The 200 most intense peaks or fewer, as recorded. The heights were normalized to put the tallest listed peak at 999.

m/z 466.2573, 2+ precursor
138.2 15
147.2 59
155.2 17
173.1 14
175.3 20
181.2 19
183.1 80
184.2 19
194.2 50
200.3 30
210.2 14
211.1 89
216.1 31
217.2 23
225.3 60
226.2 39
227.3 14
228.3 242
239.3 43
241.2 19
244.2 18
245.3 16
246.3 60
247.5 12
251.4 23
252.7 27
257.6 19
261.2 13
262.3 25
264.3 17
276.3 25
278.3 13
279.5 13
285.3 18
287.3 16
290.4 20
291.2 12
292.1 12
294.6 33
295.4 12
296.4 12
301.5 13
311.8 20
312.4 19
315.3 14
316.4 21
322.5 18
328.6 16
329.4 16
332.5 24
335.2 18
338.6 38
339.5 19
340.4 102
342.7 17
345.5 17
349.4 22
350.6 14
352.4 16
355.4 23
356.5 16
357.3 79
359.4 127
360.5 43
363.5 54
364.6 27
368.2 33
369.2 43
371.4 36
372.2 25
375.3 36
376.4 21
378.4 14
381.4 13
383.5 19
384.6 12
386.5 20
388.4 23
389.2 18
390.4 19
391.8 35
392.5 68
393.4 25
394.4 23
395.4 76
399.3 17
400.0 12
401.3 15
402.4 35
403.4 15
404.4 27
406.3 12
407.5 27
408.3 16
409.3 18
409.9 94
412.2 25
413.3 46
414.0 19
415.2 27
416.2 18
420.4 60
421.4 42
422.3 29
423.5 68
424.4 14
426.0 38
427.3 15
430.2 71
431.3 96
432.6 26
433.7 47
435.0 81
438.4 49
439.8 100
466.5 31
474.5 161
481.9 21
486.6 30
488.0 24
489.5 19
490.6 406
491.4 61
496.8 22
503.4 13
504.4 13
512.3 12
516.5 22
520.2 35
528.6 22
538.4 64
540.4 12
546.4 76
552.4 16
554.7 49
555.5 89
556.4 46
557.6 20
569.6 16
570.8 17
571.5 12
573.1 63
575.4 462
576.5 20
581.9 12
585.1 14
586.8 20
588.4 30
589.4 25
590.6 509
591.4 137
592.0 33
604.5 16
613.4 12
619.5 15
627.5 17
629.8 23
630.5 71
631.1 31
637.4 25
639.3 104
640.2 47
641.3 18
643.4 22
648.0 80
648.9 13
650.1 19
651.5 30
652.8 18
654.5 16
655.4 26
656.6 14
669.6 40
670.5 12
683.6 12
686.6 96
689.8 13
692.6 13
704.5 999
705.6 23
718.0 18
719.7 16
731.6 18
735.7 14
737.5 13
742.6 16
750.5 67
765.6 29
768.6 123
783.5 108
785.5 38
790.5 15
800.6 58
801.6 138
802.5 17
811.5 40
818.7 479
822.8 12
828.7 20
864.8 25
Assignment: LNETDLVK
Confidence: 99%
Alternative assignments: none
Elemental formula: C40H70N10O15
Backbone bonds with an ion: 7 of 7
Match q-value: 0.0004
Neutral mass: 930.500 Da
Peak annotations: 147.2 y1 +K, 246.3 y2 +V, 359.4 y3 +L, 474.5 y4 +D, 575.4 y5 +T, 704.5 y6 +E, 818.7 y7 +N, 409.9 y7++, 228.3 b2 +LN, 357.3 b3 +E, 785.5 b7, 800.6 y7-H2O, 801.6 y7-NH3, 211.1 b2-NH3, 340.4 b3-NH3, 555.5 b5-H2O, 768.6 b7-NH3, 200.3 a2, 686.6 b6 or y6-H2O, 360.5 y3 isotope, 576.5 y5 isotope, 705.6 y6 isotope, 802.5 y7-NH3 isotope

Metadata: Taxonomy: Drosophila melanogaster. Recorded for this sample: strain: S2; material: cells, immunoprecipitated gel band. Proteins were digested with trypsin. Mass spectrometer LTQ Orbitrap Elite, fragmentation CID. Low-resolution MS/MS; allow 0.5 m/z on fragment masses.